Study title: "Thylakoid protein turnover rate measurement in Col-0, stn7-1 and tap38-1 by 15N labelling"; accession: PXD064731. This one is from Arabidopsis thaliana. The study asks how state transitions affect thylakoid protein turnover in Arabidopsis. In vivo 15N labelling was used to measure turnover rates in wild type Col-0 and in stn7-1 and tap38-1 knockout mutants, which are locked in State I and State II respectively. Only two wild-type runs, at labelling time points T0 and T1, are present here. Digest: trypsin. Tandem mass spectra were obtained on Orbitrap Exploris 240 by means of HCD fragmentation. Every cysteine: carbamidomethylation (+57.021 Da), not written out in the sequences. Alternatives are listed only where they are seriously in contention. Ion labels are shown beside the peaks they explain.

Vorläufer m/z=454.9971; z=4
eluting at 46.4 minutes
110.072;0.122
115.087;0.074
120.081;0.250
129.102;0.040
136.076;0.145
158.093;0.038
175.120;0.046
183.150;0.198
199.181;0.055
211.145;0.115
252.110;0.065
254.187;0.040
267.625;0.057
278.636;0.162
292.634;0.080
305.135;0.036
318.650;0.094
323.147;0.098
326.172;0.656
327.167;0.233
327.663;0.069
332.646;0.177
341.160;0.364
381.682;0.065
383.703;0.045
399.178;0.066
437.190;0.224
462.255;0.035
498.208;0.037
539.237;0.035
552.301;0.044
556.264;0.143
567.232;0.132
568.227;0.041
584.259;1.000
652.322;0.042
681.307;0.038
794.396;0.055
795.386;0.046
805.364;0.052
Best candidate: none found